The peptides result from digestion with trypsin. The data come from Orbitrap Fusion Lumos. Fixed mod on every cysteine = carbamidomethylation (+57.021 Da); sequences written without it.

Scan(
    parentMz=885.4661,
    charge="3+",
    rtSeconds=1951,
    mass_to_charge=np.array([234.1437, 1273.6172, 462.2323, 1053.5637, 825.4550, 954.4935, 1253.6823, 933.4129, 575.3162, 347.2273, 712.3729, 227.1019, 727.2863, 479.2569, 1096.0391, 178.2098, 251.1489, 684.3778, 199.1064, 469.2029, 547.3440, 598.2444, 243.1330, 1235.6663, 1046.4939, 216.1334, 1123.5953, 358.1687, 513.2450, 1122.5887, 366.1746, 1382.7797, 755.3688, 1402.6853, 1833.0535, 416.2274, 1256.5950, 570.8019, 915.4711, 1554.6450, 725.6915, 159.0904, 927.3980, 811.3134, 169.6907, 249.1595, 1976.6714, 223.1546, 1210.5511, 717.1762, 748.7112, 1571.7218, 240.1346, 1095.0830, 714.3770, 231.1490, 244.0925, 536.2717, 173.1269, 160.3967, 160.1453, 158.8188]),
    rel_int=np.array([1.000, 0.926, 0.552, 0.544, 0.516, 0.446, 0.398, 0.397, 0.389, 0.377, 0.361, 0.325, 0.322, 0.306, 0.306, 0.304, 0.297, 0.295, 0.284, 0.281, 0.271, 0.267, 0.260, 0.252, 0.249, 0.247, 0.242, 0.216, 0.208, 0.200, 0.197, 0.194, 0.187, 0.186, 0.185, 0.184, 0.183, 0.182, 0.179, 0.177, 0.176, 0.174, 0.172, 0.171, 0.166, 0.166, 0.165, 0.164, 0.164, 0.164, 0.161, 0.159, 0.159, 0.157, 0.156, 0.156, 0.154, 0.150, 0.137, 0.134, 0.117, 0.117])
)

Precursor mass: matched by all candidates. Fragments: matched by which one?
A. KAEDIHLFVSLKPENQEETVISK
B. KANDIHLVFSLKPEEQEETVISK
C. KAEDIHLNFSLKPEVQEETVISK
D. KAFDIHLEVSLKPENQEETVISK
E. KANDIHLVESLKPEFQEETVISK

D. Matches (b and y ions) = 8 for A, 3 for B, 3 for C, 13 for D and 3 for E.

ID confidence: 99%
Fragment matches:
ion	m/z
internal-PE-CO	199.1064
y2-H2O	216.1334
internal-IH-CO	223.1546
internal-PE	227.1019
y2	234.1437
internal-LE	243.1330
internal-EN	244.0925
internal-IH	251.1489
y3	347.2273
internal-DIH	366.1746
b4	462.2323
internal-PENQ	469.2029
internal-DIHL	479.2569
internal-FDIH	513.2450
y5	547.3440
b10++	570.8019
b5	575.3162
internal-PENQE	598.2444
a6	684.3778
b6	712.3729
internal-PENQEE	727.2863
b7	825.4550
y16++	915.4711
b8	954.4935
b9	1053.5637
b19-H2O++	1096.0391
b10-H2O	1122.5887
b10-H2O isotope	1123.5953
b11-H2O	1235.6663
b11	1253.6823
y11-NH3	1256.5950
y11	1273.6172